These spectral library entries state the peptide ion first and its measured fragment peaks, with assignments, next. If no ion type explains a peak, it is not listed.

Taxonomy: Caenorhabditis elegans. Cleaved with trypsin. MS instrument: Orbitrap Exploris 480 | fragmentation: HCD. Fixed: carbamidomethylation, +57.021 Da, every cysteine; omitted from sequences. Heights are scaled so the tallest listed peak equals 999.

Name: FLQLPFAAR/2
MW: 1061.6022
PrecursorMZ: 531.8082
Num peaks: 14
120.080 560 imm. F
175.118 122 y1
214.154 136 internal LQ-CO
233.164 534 a2
242.149 151 internal LQ
261.156 205 b2
281.160 106 y5(2+)
389.217 238 b3
464.263 66 y4
544.290 151 y5-NH3
561.312 999 y5
674.395 403 y6
785.430 111 y7-NH3
802.455 599 y7
Certainty: very strong, 99%

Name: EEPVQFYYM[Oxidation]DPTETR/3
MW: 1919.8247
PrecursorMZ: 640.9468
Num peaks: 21
120.080 278 imm. F
136.075 967 imm. Y
169.133 224 internal PV-CO
175.118 93 y1
197.127 87 internal PV
228.133 64 internal VQ
231.096 163 a2
241.080 111 b2-H2O
263.068 82 internal M[Oxidation]D
276.165 177 y2
302.158 143 y5(2+)
325.186 323 internal PVQ
472.253 74 internal PVQF
506.253 80 y4
585.299 104 y5-H2O
603.307 999 y5
718.334 347 y6
730.347 203 b6
865.371 205 y7
964.434 108 y8-CH4SO
1028.443 83 y8
Certainty: very strong, 99%

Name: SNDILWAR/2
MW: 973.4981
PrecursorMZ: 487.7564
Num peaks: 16
159.092 40 imm. W
174.086 61 a2
175.118 250 y1
185.055 134 b2-NH3
202.081 374 b2
229.127 69 y2-NH3
230.077 67 internal ND
246.155 143 y2
299.097 63 b3-H2O
300.081 144 b3-NH3
317.108 569 b3
413.164 56 b4-NH3
432.233 445 y3
545.317 999 y4
658.400 390 y5
773.427 554 y6
Certainty: very strong, 99%

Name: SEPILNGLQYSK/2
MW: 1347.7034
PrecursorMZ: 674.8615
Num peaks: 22
129.102 202 y1-H2O
130.086 70 y1-NH3
136.075 79 imm. Y
147.112 162 y1
183.148 905 internal PI-CO
189.086 412 a2
211.143 571 internal PI
217.081 336 b2
228.133 100 internal LN
234.144 122 y2
314.134 105 b3
324.226 99 internal PIL
397.208 136 y3
525.269 75 y4
558.312 74 y10-NH3(2+)
566.819 999 y10(2+)
695.370 248 y6
792.385 66 y7-NH3
809.412 522 y7
922.494 955 y8
1035.577 242 y9
1132.630 399 y10
Certainty: very strong, 99%

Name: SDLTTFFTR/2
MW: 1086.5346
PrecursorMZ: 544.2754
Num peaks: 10
120.080 447 imm. F
175.070 137 a2
175.118 325 y1
203.065 366 b2
316.147 155 b3
423.235 168 y3
570.295 320 y4
671.347 765 y5
772.398 999 y6
885.488 279 y7
Certainty: very strong, 99%

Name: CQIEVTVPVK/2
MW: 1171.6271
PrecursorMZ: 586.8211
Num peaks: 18
129.101 220 y1-H2O
130.086 125 y1-NH3
133.042 311 a1
147.112 328 y1
169.133 97 internal VP-CO
197.127 376 internal VP
201.124 81 internal VT
272.070 122 b2-NH3
289.095 763 b2
343.232 999 y3
402.180 135 b3
531.223 94 b4
543.347 165 y5
642.415 239 y6
713.329 91 b6-H2O
771.455 423 y7
884.538 524 y8
995.576 79 y9-NH3
Certainty: very strong, 99%